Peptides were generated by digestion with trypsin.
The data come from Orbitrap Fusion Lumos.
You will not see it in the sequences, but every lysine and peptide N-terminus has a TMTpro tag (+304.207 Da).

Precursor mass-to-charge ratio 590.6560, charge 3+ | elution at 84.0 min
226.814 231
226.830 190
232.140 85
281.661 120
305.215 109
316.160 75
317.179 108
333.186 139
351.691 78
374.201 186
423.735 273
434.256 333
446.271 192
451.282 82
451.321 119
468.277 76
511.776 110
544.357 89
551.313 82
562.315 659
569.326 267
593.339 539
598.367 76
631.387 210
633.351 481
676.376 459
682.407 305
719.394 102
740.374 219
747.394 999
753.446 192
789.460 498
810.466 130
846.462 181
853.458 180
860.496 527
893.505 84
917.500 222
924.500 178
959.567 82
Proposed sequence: EQANVALM(ox)FLTGR
P(correct): 99%
Modifications: oxidation on M8
Chemical formula: C71[13C]7H129N19[15N]2O23S
Monoisotopic mass: 1768.9466 Da
Mass error: -0.3 ppm
Bonds covered: 11 of 12
Measured neutral mass: 1768.946 Da
Peak identities: y2 (232.140), intact tag (305.215), y3-17 (316.160), y3 (333.186), b1 (434.256), y4 (446.271), b2 (562.315), precursor-64^3 (569.326), y5 (593.339), b3 (633.351), y6-64 (676.376), a4 (719.394), y6 (740.374), b4 (747.394), y7-64 (789.460), b5 (846.462), y7 (853.458), y8-64 (860.496), b6 (917.500), y8 (924.500), y9-64 (959.567)